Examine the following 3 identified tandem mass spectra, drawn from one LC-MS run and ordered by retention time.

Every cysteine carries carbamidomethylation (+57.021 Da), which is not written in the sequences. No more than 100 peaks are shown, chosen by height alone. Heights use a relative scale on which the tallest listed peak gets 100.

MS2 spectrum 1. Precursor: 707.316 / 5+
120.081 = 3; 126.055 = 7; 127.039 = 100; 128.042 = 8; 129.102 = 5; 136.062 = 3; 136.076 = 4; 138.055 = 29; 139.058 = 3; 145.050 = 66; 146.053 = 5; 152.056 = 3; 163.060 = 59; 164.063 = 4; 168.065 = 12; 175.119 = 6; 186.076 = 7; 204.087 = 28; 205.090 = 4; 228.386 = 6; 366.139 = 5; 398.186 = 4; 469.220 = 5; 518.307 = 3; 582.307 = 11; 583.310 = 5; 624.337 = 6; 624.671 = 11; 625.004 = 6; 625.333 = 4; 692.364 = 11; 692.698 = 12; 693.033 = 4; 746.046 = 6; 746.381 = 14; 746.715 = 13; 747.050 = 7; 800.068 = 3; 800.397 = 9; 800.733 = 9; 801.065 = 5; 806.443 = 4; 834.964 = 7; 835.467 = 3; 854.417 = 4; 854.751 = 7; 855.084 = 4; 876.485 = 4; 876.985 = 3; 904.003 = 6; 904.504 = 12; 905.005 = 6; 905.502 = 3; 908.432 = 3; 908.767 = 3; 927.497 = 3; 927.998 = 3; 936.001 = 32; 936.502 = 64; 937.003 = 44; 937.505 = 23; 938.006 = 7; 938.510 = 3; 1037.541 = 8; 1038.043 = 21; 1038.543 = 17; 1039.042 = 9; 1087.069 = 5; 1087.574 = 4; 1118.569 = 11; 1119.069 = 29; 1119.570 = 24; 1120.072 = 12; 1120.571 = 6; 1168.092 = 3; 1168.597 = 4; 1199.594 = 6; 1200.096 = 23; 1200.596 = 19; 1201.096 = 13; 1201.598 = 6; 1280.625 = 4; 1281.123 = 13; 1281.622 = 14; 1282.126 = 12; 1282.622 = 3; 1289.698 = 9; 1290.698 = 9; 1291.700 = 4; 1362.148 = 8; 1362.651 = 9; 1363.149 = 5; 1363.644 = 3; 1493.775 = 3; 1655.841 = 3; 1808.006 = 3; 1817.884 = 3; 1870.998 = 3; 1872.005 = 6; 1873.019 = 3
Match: M[Oxidation]LHALPHIN[Glycan:HexNAc2Hex9]VTLHR
Confidence: 90%
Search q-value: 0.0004
Peak annotations:
175.12 → y1+
398.19 → b3+
469.22 → b4+
582.31 → b5+
1493.78 → b13+
518.31 → b5-CH4SO+
138.06 → ox HexNAc fragment
168.07 → ox HexNAc-2H2O
186.08 → ox HexNAc-H2O
204.09 → ox HexNAc
366.14 → ox HexHexNAc
624.34 → Y1+++
746.05 → Y3+++
800.07 → Y4+++
936.00 → Y1++
1037.54 → Y2++
1118.57 → Y3++
1199.59 → Y4++
1280.63 → Y5++
1871.00 → Y1+
139.06 → ox HexNAc fragment M+1
205.09 → ox HexNAc M+1
583.31 → b5+ M+1
624.67 → Y1+++ M+1
625.00 → Y1+++ M+2
625.33 → Y1+++ M+3
746.38 → Y3+++ M+1
746.72 → Y3+++ M+2
747.05 → Y3+++ M+3
936.50 → Y1++ M+1
937.00 → Y1++ M+2
937.51 → Y1++ M+3
1119.07 → Y3++ M+1
1119.57 → Y3++ M+2
1120.07 → Y3++ M+3
1872.01 → Y1+ M+1
1873.02 → Y1+ M+2

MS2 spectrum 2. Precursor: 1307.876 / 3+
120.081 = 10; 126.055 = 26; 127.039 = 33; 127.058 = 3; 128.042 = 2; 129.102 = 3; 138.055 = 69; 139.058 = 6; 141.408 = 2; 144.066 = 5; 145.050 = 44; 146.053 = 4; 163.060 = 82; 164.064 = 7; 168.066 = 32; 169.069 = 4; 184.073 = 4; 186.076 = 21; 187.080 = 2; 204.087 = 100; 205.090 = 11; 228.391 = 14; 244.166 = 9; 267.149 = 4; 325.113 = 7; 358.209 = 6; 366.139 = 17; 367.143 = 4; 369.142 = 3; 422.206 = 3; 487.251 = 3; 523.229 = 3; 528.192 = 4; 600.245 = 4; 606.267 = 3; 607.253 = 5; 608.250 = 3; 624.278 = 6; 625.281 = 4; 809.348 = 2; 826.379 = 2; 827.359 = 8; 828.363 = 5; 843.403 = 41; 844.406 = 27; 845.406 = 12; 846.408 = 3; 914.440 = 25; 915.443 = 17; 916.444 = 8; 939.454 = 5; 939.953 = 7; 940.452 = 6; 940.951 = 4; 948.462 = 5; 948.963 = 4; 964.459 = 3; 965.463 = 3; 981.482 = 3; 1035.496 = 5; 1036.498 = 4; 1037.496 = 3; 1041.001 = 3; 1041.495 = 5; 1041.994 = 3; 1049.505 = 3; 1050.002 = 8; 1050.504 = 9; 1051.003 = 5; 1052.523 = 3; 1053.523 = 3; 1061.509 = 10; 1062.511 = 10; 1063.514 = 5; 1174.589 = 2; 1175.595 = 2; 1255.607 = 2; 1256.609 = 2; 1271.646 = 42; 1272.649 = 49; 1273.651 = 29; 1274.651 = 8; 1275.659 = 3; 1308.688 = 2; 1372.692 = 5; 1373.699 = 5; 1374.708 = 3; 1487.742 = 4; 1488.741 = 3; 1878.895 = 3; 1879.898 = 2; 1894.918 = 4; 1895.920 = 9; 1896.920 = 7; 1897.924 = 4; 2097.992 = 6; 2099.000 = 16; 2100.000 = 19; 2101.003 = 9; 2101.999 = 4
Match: FFN[Glycan:HexNAc2Hex10]NTPLFAPCVENPK
Confidence: 90%
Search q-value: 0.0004
Peak annotations:
244.17 → y2+
358.21 → y3+
487.25 → y4+
843.40 → y7+
422.21 → y7++
914.44 → y8+
1061.51 → y9+
1174.59 → y10+
1271.65 → y11+
1372.69 → y12+
523.23 → b4+
624.28 → b5+
981.48 → b8+
1052.52 → b9+
129.10 → y1-H2O+
826.38 → y7-NH3+
606.27 → b5-H2O+
607.25 → b5-NH3+
964.46 → b8-NH3+
1035.50 → b9-NH3+
267.15 → a2+
138.06 → ox HexNAc fragment
144.07 → ox HexNAc fragment
168.07 → ox HexNAc-2H2O
186.08 → ox HexNAc-H2O
204.09 → ox HexNAc
366.14 → ox HexHexNAc
528.19 → ox Hex2HexNAc
1049.51 → Y1++
1894.92 → Y0+
2097.99 → Y1+
600.25 → int PCVEN
120.08 → Imm-F
139.06 → ox HexNAc fragment M+1
169.07 → ox HexNAc-2H2O M+1
187.08 → ox HexNAc-H2O M+1
205.09 → ox HexNAc M+1
367.14 → ox HexHexNAc M+1
625.28 → b5+ M+1
844.41 → y7+ M+1
845.41 → y7+ M+2
846.41 → y7+ M+3
915.44 → y8+ M+1
916.44 → y8+ M+2
965.46 → b8-NH3+ M+1
1036.50 → b9-NH3+ M+1
1037.50 → b9-NH3+ M+2
1053.52 → b9+ M+1
1062.51 → y9+ M+1
1063.51 → y9+ M+2
1175.60 → y10+ M+1
1272.65 → y11+ M+1
1273.65 → y11+ M+2
1274.65 → y11+ M+3
1373.70 → y12+ M+1
1374.71 → y12+ M+2
1895.92 → Y0+ M+1
1896.92 → Y0+ M+2
1897.92 → Y0+ M+3

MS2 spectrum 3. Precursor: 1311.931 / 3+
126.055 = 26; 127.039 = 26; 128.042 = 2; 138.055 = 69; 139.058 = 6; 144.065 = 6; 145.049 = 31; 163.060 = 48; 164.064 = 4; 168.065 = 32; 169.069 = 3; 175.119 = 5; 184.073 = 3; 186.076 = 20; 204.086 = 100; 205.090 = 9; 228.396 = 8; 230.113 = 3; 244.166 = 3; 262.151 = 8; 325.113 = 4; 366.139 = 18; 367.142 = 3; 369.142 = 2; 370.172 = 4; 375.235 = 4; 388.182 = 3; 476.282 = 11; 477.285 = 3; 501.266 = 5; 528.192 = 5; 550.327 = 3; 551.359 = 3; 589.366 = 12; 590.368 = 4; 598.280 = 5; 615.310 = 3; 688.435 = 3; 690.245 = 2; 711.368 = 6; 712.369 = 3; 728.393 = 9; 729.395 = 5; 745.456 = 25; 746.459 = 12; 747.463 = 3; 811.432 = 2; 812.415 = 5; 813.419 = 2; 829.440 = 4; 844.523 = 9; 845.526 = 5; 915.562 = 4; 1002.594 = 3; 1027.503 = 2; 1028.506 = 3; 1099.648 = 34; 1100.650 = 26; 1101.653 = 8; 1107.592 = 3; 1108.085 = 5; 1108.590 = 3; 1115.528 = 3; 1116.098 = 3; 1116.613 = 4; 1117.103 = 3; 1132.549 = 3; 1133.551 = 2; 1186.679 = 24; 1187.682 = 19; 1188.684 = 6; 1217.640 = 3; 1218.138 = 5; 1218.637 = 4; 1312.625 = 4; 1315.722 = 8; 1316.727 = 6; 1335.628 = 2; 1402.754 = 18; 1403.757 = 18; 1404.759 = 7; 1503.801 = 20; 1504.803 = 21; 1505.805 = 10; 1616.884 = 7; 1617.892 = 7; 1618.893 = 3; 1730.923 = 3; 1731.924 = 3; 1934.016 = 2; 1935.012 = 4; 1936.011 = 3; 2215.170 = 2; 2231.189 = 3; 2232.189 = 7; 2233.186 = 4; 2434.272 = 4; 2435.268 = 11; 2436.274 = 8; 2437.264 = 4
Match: SATQLN[Glycan:HexNAc2Hex8]LTSESPSAVGVLTLSR
Confidence: 90%
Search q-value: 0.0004
Peak annotations:
175.12 → y1+
262.15 → y2+
375.24 → y3+
476.28 → y4+
589.37 → y5+
688.44 → y6+
745.46 → y7+
844.52 → y8+
915.56 → y9+
1002.59 → y10+
1099.65 → y11+
550.33 → y11++
1186.68 → y12+
1315.72 → y13+
1402.75 → y14+
1503.80 → y15+
1616.88 → y16+
1730.92 → y17+
388.18 → b4+
501.27 → b5+
615.31 → b6+
728.39 → b7+
829.44 → b8+
1132.55 → b11+
370.17 → b4-H2O+
598.28 → b6-NH3+
711.37 → b7-NH3+
811.43 → b8-H2O+
812.42 → b8-NH3+
1027.50 → b10-H2O+
1115.53 → b11-NH3+
138.06 → ox HexNAc fragment
144.07 → ox HexNAc fragment
168.07 → ox HexNAc-2H2O
186.08 → ox HexNAc-H2O
204.09 → ox HexNAc
366.14 → ox HexHexNAc
528.19 → ox Hex2HexNAc
1116.10 → Y0++
1217.64 → Y1++
2231.19 → Y0+
2434.27 → Y1+
230.11 → int TQ
139.06 → ox HexNAc fragment M+1
169.07 → ox HexNAc-2H2O M+1
205.09 → ox HexNAc M+1
367.14 → ox HexHexNAc M+1
477.29 → y4+ M+1
590.37 → y5+ M+1
712.37 → b7-NH3+ M+1
729.40 → b7+ M+1
746.46 → y7+ M+1
747.46 → y7+ M+2
813.42 → b8-NH3+ M+1
845.53 → y8+ M+1
1028.51 → b10-H2O+ M+1
1100.65 → y11+ M+1
1101.65 → y11+ M+2
1133.55 → b11+ M+1
1187.68 → y12+ M+1
1188.68 → y12+ M+2
1218.14 → Y1++ M+1
1218.64 → Y1++ M+2
1316.73 → y13+ M+1
1403.76 → y14+ M+1
1404.76 → y14+ M+2
1504.80 → y15+ M+1
1505.81 → y15+ M+2
1617.89 → y16+ M+1
1618.89 → y16+ M+2
1731.92 → y17+ M+1
2232.19 → Y0+ M+1
2233.19 → Y0+ M+2
2435.27 → Y1+ M+1
2436.27 → Y1+ M+2
2437.26 → Y1+ M+3

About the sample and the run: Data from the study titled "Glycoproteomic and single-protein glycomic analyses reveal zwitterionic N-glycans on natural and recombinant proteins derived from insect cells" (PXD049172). Species in the dataset: Spodoptera frugiperda and Trichoplusia ni. Qualitative glycoproteomic survey of the native N-glycoproteome of insect cell lines used for recombinant protein production, looking for non-human glycan features such as phosphorylcholine and glucuronic acid. Whole-cell tryptic digests were enriched for glycopeptides by ion-pairing HILIC, and individual fractions were analysed by LC-MS/MS. These runs are fractions of a single pooled Sf9 sample. The sample: strain: Sf9; material: whole cell lysate; medium: IPL-41 medium without additives; time: 4 days; extract: tryptic glycopeptides, IP-HILIC enriched; fraction: IP-HILIC fraction 35. Digestion: trypsin. Tandem mass spectra were obtained on Orbitrap Exploris 480.